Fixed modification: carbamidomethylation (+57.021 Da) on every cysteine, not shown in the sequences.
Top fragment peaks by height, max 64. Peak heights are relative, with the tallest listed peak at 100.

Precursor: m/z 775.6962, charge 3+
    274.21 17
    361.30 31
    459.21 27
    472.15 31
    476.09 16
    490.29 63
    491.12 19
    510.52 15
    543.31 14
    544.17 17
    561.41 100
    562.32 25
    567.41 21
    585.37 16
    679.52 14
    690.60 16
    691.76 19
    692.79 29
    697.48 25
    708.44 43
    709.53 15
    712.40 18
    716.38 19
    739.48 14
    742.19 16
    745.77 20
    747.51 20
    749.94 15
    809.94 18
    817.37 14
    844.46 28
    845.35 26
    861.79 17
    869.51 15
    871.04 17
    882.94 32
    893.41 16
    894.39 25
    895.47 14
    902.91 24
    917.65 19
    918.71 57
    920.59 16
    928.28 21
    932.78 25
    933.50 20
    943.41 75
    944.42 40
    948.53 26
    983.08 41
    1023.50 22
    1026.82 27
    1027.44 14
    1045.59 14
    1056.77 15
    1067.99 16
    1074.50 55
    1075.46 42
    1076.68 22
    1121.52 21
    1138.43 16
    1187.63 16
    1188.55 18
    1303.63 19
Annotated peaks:
y5: 561.41
b9: 943.41
y4: 490.29
b17++: 918.71
b10: 1074.50
y6: 708.44
b10 13C: 1075.46
b18++: 983.08
b9 13C: 944.42
b16++: 882.94
b5: 472.15
y3: 361.30
b8: 844.46
b19++: 1026.82
y8: 894.39
y5 13C: 562.32
y9: 1023.50
y12++: 691.76
b7 or b13++: 716.38
y4 13C: 491.12
y15++: 871.04
y2: 274.21
y10: 1138.43
b11: 1187.63
b6: 585.37
y6 13C: 709.53
y5-H2O: 543.31
y8 13C: 895.47
Ranking:
1. EGADVLMQVMLDEEGFAESVR: secure
Modifications: none
Chemical formula: C98H157N25O36S2
Calculated monoisotopic mass: 2324.0664 Da
Precursor error: +0.1 ppm
Bond coverage: 13 of 20
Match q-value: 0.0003
From protein: Uncharacterized protein (TCDM_06825, V5BFQ6)
Protein positions: 155-175
Protein's organism: Trypanosoma cruzi
Precursor neutral mass: 2324.067 Da

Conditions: Organism of origin: Trypanosoma cruzi Dm28c. Sample conditions: strain: Dm28c; treatment: pull-down bait TcSub2. The peptides result from digestion with trypsin. For these measurements the instrument was LTQ Orbitrap XL ETD. Fragment tolerance: 0.5 m/z.